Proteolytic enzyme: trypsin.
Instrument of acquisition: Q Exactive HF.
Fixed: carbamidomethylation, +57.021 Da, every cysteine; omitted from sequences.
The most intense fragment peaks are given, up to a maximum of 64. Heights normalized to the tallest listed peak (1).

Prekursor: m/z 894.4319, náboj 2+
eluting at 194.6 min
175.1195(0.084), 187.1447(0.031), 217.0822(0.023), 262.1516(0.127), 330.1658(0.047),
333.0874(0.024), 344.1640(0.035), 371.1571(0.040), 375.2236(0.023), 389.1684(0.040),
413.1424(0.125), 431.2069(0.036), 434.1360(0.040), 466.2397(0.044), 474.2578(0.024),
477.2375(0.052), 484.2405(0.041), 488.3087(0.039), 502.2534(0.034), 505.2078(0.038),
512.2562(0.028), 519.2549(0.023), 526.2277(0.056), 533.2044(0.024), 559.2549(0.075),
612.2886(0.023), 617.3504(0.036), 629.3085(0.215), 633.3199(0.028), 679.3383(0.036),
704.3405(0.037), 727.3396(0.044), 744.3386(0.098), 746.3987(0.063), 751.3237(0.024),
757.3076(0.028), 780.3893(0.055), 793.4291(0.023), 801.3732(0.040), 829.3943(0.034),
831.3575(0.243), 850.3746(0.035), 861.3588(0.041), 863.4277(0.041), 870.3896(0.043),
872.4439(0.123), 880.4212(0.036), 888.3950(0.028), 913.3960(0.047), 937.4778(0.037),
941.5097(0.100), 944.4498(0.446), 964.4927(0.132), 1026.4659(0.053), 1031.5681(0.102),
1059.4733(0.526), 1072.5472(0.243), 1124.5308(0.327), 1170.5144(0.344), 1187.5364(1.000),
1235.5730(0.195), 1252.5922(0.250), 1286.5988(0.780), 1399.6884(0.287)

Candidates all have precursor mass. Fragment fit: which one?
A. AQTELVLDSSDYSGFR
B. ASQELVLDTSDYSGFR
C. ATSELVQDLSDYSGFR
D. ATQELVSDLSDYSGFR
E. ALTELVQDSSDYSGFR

Option C.

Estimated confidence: 99%
Annotation:
* 175.1195 = y1 +R
* 466.2397 = y4 +SGF
* 629.3085 = y5 +Y
* 744.3386 = y6 +D
* 831.3575 = y7 +S
* 944.4498 = y8 +L
* 1059.4733 = y9 +D
* 1187.5364 = y10 +Q
* 1286.5988 = y11 +V
* 1399.6884 = y12 +L
* 389.1684 = b4
* 502.2534 = b5 +L
* 612.2886 = y5-NH3
* 1170.5144 = y10-NH3
* 371.1571 = b4-H2O
* 484.2405 = b5-H2O
* 474.2578 = a5
* 217.0822 = internal-SE
* 330.1658 = internal-SEL
Probably co-isolated: TCDGVQCAFEELVEK, 2+, precursor 892.90. Ions: y3 375.2236, b4 434.1360, y4 488.3087, b5 533.2044, y5 617.3504, y6 746.3987, y9 1124.5308, y10 1252.5922